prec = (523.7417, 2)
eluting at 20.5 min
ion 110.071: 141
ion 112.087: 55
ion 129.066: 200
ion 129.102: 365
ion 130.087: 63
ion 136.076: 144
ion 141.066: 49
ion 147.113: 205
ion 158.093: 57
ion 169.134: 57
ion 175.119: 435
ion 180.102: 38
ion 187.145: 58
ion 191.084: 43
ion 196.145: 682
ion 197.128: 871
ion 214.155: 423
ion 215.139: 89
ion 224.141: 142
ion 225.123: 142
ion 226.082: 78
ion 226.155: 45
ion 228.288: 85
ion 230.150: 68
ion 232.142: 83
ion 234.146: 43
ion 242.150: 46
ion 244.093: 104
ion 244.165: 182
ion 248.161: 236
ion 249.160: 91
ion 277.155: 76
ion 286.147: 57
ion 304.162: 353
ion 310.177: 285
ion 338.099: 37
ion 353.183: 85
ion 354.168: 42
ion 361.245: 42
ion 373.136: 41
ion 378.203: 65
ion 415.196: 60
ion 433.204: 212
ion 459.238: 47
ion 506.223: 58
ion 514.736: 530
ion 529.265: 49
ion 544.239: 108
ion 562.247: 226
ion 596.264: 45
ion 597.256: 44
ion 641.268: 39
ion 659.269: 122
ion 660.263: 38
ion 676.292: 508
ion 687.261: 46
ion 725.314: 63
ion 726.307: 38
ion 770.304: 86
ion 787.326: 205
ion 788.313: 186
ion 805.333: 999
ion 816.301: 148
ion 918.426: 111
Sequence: QIENEEER
Estimated confidence: 0.99
Not ruled out: none
Mods: none
Molecular formula: C41H67N13O19
Error: +1.2 ppm
Backbone bonds with an ion: 7 of 7
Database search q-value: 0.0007
Observed mass: 1045.469 Da
Assigned peaks: 805.33 (y6+), 514.74 (precursor-H2O++), 676.29 (y5+), 175.12 (y1+), 214.16 (a2+), 304.16 (y2+), 562.25 (y4+), 433.20 (y3+), 787.33 (y6-H2O+), 788.31 (y6-NH3+), 225.12 (b2-NH3+), 224.14 (b2-H2O+), 659.27 (y5-NH3+), 918.43 (y7+), 544.24 (y4-H2O+), 244.09 (EN internal), 353.18 (b3-H2O+), 226.08 (EN-H2O internal), 725.31 (b6-H2O+), 415.20 (y3-H2O+), 158.09 (y1-NH3+), 112.09 (immonium R-NH3), 242.15 (b2+), 596.26 (b5-H2O+), 597.26 (b5-NH3+), 354.17 (b3-NH3+), 373.14 (ENE internal)

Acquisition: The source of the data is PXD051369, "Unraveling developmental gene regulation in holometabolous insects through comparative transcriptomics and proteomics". Species sampled: Bombyx mori. Sample details: material: whole animal; time: egg, freshly laid (white); stage: egg. The protein sample was treated with trypsin for digestion. The instrument was Orbitrap Exploris 480, and the fragmentation method was HCD.